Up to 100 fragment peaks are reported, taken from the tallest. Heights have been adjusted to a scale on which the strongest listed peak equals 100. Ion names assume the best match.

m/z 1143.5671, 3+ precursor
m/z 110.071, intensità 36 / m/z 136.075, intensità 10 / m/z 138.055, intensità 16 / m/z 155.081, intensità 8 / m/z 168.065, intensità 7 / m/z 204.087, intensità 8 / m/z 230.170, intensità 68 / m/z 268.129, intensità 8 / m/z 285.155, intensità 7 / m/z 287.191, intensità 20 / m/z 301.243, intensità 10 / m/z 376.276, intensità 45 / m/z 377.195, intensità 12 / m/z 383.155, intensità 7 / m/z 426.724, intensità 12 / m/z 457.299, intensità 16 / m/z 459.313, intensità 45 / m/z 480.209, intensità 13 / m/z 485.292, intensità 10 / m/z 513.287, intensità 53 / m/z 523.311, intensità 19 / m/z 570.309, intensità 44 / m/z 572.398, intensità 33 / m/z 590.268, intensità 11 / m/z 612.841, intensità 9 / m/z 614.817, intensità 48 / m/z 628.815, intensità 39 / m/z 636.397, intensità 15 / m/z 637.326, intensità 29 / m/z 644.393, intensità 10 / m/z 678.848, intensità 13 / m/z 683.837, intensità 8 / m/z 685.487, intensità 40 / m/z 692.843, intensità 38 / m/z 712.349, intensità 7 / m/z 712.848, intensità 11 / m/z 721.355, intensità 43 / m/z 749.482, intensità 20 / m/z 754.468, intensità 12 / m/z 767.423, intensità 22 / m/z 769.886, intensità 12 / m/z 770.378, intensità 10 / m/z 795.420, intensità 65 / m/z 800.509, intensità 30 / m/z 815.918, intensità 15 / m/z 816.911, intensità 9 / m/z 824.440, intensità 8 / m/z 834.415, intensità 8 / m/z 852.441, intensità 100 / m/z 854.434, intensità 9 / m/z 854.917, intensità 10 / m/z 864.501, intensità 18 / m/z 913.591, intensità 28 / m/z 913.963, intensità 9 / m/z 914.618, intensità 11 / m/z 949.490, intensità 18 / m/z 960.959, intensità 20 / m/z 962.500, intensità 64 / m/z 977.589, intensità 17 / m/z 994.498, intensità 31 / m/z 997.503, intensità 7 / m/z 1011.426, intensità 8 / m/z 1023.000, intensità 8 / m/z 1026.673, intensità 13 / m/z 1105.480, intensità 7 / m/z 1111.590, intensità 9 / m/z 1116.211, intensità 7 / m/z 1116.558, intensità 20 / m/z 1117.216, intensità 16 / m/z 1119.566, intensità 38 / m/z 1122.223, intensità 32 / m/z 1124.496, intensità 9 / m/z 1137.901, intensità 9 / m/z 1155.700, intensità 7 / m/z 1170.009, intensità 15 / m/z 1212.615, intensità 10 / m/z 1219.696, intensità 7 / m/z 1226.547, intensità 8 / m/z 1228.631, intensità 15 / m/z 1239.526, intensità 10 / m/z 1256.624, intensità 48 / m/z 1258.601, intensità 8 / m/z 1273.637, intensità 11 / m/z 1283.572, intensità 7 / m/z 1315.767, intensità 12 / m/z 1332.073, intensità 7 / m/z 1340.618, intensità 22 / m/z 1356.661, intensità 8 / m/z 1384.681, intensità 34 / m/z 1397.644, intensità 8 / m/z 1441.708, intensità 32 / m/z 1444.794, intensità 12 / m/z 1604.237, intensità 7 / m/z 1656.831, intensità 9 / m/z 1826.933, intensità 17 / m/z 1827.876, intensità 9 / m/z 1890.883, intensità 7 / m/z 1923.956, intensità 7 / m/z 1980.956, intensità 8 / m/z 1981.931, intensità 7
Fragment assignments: y1 = 376.28, y2 = 523.31, y3 = 636.40, y4 = 749.48, y5 = 864.50, y6 = 977.59, y15++ = 994.50, y16++ = 1023.00, b1 = 287.19, b3 = 513.29, b4 = 570.31, b6 = 795.42, b7 = 852.44, b8 = 949.49, b10 = 1119.57, b11 = 1256.62, b11++ = 628.82, b12 = 1384.68, b12++ = 692.84, b13 = 1441.71, b13++ = 721.36, b14++ = 769.89, b16++ = 854.92, b18++ = 960.96, b20++ = 1105.48, b21++ = 1170.01, b22++ = 1226.55, b24++ = 1340.62, y2-CH4SO = 459.31, y3-CH4SO = 572.40, y5-CH4SO = 800.51, y6-CH4SO = 913.59, y7-CH4SO = 1026.67, y10-CH4SO = 1444.79, y14-CH4SO = 1826.93, y15-CH4SO++ = 962.50, b12-H2O++ = 683.84, b13-H2O++ = 712.35, b13-NH3++ = 712.85, a3 = 485.29, a6 = 767.42, a11 = 1228.63, p-NH3+++ = 1137.90, internal-GP = 155.08, internal-GPP(+15.99) = 268.13, internal-P(+15.99)GPD = 383.16, internal-PP(+15.99)GPD = 480.21, internal-PP(+15.99)GHQG = 590.27, imm. H = 110.07, whole tag = 230.17
Top candidate: (+229.16)-GPEGPQGPP(+15.99)GHQGPP(+15.99)GPDEC(+57.02)EILDIIM(+15.99)K(+229.16) (0.70)
Precursor neutral mass: 3427.679 Da

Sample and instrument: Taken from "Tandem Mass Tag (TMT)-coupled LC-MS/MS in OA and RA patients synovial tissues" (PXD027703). Taxon: Homo sapiens. Sample conditions: run type: fraction series; material: synovial tissue; mixed groups: rheumatoid arthritis pools and osteoarthritis pools; extract: high pH reversed-phase peptide fraction. Proteins were cut into peptides with trypsin. Instrument: Q Exactive; fragmentation: HCD.